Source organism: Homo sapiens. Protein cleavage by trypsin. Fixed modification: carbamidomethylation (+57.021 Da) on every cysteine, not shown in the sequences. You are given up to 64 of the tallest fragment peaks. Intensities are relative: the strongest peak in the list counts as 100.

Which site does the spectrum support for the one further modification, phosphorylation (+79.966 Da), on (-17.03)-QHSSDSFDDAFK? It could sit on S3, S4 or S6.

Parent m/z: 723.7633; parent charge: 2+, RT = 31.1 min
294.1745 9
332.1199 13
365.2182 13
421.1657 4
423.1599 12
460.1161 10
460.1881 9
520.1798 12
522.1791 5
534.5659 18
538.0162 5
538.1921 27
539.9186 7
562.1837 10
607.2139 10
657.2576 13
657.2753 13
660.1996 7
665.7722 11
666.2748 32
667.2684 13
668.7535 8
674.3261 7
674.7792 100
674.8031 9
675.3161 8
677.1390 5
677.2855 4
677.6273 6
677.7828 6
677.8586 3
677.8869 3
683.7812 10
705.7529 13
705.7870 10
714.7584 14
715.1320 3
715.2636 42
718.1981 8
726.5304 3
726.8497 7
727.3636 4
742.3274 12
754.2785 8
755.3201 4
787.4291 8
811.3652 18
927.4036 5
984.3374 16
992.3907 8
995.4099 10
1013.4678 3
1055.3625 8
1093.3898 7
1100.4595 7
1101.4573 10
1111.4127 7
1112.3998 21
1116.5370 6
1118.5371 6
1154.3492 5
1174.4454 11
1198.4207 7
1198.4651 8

The answer is S6, corresponding to (-17.03)-QHSSDS(+79.97)FDDAFK. Modification at S6 explains b4 at 423.1599 and b5 at 538.1921; modification at S4 does not. On the basis of b4 at 423.1599, b5 at 538.1921 and y9 at 1111.4127, the site that fits is S6, not S3.

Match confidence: 0.98
Explained peaks: 365.2182 y3 | 423.1599 b4 | 520.1798 b5-H2O | 538.1921 b5 | 607.2139 b6-H3PO4 | 674.7792 precursor-H3PO4++ | 714.7584 precursor-H2O++ | 715.2636 precursor-NH3++ | 742.3274 y6 | 754.2785 b7-H3PO4 | 811.3652 y7-H3PO4 | 984.3374 b9-H3PO4 | 1055.3625 b10-H3PO4 | 1093.3898 y9-H2O | 1100.4595 y10-H3PO4 | 1111.4127 y9 | 1198.4207 y10